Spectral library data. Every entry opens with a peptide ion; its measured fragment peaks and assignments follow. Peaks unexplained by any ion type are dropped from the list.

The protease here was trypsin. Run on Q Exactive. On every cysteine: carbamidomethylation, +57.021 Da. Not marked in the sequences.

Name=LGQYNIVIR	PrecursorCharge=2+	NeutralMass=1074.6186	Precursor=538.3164
MZ	height	ion
136.076	37	Y immonium
143.118	12	a2
158.092	8	y1-NH3
171.113	25	b2
175.119	72	y1
185.165	11	internal-IV-CO
186.087	20	internal-GQ
200.139	12	internal-NI-CO
213.159	11	internal-IV
228.135	9	internal-NI
271.177	26	a3
278.113	29	internal-YN
288.203	32	y2
299.172	19	b3
327.202	10	internal-NIV
370.246	8	y3-NH3
387.271	63	y3
391.197	19	internal-YNI
500.356	37	y4
559.250	7	b5-NH3
597.373	10	y5-NH3
614.398	71	y5
777.462	100	y6
888.493	11	y7-NH3
905.521	18	y7
945.513	22	y8-NH3
962.542	78	y8
END
Confidence in the match: 0.99

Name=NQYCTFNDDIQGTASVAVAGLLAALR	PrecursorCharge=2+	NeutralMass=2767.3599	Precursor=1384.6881
MZ	height	ion
120.081	44	F immonium
136.076	51	Y immonium
175.119	100	y1
243.109	70	b2
288.203	22	y2
406.174	47	b3
430.276	22	y4
543.361	21	y5
713.470	34	y7
784.506	59	y8
954.616	45	y10
1140.718	41	y12
1211.748	37	y13
1318.675	28	y25-H2O++
1369.821	89	y15
1497.869	74	y16
1610.966	41	y17
1725.986	29	y18
1955.061	32	y20
END
Confidence in the match: 0.99